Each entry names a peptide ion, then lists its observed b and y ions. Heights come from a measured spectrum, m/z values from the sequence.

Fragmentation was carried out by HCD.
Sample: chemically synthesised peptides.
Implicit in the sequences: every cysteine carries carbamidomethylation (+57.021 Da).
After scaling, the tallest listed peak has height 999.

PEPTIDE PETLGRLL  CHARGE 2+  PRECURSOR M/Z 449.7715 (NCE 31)
[132.10,30] "y1"
[227.10,320] "b2"
[245.19,20] "y2"
[327.68,40] "b6 2+"
[328.15,70] "b3"
[384.22,30] "b7 2+"
[458.31,210] "y4"
[571.39,210] "y5"
[672.44,999] "y6"
[801.48,669] "y7"

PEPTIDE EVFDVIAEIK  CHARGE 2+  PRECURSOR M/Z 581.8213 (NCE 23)
[147.11,90] "y1"
[229.12,370] "b2"
[260.20,140] "y2"
[376.19,40] "b3"
[389.24,110] "y3"
[460.28,529] "y4"
[467.77,500] "y8 2+"
[491.21,60] "b4"
[517.30,30] "y9 2+"
[573.36,839] "y5"
[590.28,80] "b5"
[672.43,380] "y6"
[703.37,30] "b6"
[774.40,20] "b7"
[787.46,579] "y7"
[903.45,30] "b8"
[934.52,999] "y8"
[1033.59,20] "y9"

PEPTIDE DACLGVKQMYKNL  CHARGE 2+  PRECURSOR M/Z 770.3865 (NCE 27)
[132.10,88] "y1"
[187.07,103] "b2"
[246.14,382] "y2"
[347.10,999] "b3"
[374.24,426] "y3"
[460.19,132] "b4"
[517.21,353] "b5"
[537.30,162] "y4"
[597.34,103] "y10 2+"
[616.28,397] "b6"
[647.82,162] "b11 2+"
[668.34,132] "y5"
[677.35,279] "y11 2+"
[704.84,955] "b12 2+"
[712.87,279] "y12 2+"
[744.37,59] "b7"
[796.40,103] "y6"
[872.43,250] "b8"
[924.50,397] "y7"
[1003.47,411] "b9"
[1023.57,191] "y8"
[1080.59,426] "y9"
[1166.53,455] "b10"
[1193.67,162] "y10"
[1294.63,132] "b11"

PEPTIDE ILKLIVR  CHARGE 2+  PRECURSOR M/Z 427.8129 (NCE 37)
[175.12,460] "y1"
[227.18,130] "b2"
[274.19,70] "y2"
[314.73,110] "y5 2+"
[355.27,80] "b3"
[371.27,20] "y6 2+"
[387.27,360] "y3"
[468.35,30] "b4"
[500.36,989] "y4"
[628.45,999] "y5"
[741.53,350] "y6"